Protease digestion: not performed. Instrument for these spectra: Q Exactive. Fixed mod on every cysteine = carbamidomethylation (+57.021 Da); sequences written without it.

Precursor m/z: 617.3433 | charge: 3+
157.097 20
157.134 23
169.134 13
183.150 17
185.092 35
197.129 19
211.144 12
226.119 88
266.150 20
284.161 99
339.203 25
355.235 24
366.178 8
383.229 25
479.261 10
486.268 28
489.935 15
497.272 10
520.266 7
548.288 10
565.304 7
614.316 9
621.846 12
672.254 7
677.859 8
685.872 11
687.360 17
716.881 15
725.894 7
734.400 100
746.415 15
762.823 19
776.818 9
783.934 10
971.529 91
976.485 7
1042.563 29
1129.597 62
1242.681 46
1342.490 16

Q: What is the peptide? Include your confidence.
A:
1. SPVVPQISAPQSNKERL, probability 99%

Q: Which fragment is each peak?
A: 157.097 [a2], 169.134 [internal-PV-CO], 185.092 [b2], 197.129 [internal-PV], 226.119 [internal-PQ], 266.150 [b3-H2O], 284.161 [b3], 339.203 [internal-PQI], 355.235 [a4], 383.229 [b4], 486.268 [y8++], 497.272 [internal-PQISA], 565.304 [y10++], 621.846 [y11++], 685.872 [y12++], 734.400 [y13++], 746.415 [y6], 783.934 [y14++], 971.529 [y8], 1042.563 [y9], 1129.597 [y10], 1242.681 [y11]